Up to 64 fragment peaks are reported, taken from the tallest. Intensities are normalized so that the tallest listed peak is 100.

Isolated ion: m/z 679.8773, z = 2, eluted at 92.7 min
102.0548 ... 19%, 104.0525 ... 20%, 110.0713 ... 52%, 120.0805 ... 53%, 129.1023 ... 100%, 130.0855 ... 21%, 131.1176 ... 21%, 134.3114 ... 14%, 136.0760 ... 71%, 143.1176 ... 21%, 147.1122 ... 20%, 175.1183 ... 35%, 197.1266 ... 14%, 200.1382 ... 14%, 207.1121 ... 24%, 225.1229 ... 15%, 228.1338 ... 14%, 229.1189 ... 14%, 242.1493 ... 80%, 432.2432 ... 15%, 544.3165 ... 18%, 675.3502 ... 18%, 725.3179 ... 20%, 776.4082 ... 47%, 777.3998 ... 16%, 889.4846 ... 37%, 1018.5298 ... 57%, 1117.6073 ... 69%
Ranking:
  LQVELTMIQQR (99%)
Mods: none; Formula: C58H103N17O18S; Monoisotopic mass: 1357.7388 Da; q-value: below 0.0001; Neutral mass: 1357.740 Da
Ion assignments:
  175.1183 y1
  544.3165 y4
  675.3502 y5
  776.4082 y6
  889.4846 y7
  1018.5298 y8
  1117.6073 y9
  242.1493 b2
  225.1229 b2-17
  200.1382 int(QV-28)
  228.1338 int(QV)
  229.1189 int(VE)
  102.0548 E immonium
  104.0525 M immonium

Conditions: The sample material stems from Bacillus atrophaeus ATCC 9372. Sample conditions: strain: ATCC 9372; material: spores; extract: SDS-PAGE single band, trypsin digest. Digestion protease: trypsin. Note that the instrument was Q Exactive HF.